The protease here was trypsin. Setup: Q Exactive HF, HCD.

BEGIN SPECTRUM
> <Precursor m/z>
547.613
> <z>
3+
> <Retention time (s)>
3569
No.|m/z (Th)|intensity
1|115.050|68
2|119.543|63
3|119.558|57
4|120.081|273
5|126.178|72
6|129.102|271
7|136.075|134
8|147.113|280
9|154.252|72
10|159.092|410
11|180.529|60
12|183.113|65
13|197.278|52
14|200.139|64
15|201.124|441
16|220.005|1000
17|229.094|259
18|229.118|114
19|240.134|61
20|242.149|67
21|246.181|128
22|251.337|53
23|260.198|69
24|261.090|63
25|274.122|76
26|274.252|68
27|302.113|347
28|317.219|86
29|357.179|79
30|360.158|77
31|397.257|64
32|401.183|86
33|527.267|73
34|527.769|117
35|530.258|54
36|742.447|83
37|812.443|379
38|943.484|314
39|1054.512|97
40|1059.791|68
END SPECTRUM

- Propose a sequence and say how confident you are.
  #1 GGNIDIQMGMLNHLK (high, 99%)

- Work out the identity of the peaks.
  - b2, 115.050
- y1-H2O, 129.102
- y1, 147.113
- b3, 229.094
- y2, 260.198
- internal DIQ, 357.179
- y3, 397.257
- y7, 812.443
- y8, 943.484
- y9-NH3, 1054.512

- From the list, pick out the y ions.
  y1, y2, y3, y7 and y8.

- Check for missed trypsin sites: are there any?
  No site was missed.

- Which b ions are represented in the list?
  b2 and b3.